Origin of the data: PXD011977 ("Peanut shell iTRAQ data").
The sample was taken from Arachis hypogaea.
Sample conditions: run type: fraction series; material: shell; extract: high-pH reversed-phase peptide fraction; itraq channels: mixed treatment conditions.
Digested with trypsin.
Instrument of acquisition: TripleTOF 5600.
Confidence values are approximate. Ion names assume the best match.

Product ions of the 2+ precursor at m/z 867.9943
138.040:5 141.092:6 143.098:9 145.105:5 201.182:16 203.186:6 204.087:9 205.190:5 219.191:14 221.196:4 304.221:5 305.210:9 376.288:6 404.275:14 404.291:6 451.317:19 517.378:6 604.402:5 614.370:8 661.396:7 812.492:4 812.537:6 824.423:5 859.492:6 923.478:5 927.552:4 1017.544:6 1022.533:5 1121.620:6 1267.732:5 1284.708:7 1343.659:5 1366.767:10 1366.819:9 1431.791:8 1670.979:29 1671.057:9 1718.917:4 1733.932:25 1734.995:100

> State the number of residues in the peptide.
10 residues.

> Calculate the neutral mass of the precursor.
Result 1733.974 Da; calc: (m/z − 1.00728) × 2.

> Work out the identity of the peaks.
1734.995 -> precursor | 451.317 -> y(1) | 404.275 -> b(1) | 305.210 -> tag ion | 614.370 -> y(2) | 1121.620 -> b(8) | 376.288 -> a(1) | 859.492 -> precursor-NH3++ | 923.478 -> b(6) | 1022.533 -> b(7) | 604.402 -> b(3) | 927.552 -> y(5)

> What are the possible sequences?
{"(itraq8)-VLSGM(ox)DVVYK(itraq8)": "99%"}

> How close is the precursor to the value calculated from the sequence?
The mass error is -6.1 ppm, as the calculated m/z is 867.9996.

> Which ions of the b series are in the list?
b1, b3, b6, b7 and b8.